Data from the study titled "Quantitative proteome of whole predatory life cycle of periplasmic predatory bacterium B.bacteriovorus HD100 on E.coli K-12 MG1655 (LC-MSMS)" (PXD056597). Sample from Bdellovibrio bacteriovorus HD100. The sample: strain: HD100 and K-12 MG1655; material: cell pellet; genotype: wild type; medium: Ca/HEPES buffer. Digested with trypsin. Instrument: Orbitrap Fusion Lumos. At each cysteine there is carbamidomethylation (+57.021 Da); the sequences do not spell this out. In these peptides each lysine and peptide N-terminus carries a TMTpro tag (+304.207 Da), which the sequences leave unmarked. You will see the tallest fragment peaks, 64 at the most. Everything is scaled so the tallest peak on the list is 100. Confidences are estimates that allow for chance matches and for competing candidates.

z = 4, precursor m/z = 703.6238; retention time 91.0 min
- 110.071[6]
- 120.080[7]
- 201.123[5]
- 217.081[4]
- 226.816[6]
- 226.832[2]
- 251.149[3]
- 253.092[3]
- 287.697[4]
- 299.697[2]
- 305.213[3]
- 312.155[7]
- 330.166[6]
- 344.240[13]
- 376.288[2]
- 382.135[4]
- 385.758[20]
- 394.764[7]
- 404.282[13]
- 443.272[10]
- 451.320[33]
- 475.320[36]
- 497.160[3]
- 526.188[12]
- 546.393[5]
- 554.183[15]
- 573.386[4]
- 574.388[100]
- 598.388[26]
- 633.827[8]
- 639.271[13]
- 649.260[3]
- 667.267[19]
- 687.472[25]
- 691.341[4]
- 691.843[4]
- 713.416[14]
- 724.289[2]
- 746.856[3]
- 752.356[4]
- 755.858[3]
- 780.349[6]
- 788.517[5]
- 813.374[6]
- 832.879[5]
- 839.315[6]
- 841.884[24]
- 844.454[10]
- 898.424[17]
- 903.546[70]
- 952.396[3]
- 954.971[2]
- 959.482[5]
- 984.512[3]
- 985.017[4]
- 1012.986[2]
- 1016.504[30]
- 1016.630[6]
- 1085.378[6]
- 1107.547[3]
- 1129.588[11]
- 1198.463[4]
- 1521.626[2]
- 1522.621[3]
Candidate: VAVLTDILGDEDHLGDMDFK [0.99]
Molecular formula: C112[13C]14H201N25[15N]4O40S
Calculated mass: 2810.4657 Da
Precursor error: +0.1 ppm
Matched intensity: 75%
Protein's organism: Bdellovibrio bacteriovorus
Neutral mass: 2810.466 Da
Fragment ions: 574.388 (b3); 903.546 (b6); 475.320 (b2); 451.320 (y1); 1016.504 (y6); 598.388 (y2); 687.472 (b4); 841.884 (y12^2+); 898.424 (y13^2+); 713.416 (y3); 404.282 (b1); 1129.588 (y7); 844.454 (y4); 633.827 (y8^2+); 312.155 (internal-LTD-H2O); 120.080 (imm. F); 1016.630 (b7); 330.166 (internal-LTD); 110.071 (imm. H); 813.374 (y11^2+); 959.482 (y5); 788.517 (b5); 832.879 (y12-H2O^2+); 546.393 (a3); 985.017 (b16^2+ iso1); 217.081 (internal-TD); 691.843 (y9^2+ iso1); 382.135 (internal-EDH); 691.341 (y9^2+); 253.092 (internal-DH); 755.858 (y10^2+); 251.149 (internal-HL); 1107.547 (b18^2+); 497.160 (internal-DEDH); 984.512 (b16^2+); 746.856 (y10-H2O^2+); 305.213 (tag ion); 376.288 (a1); 954.971 (y14^2+); 299.697 (y2^2+)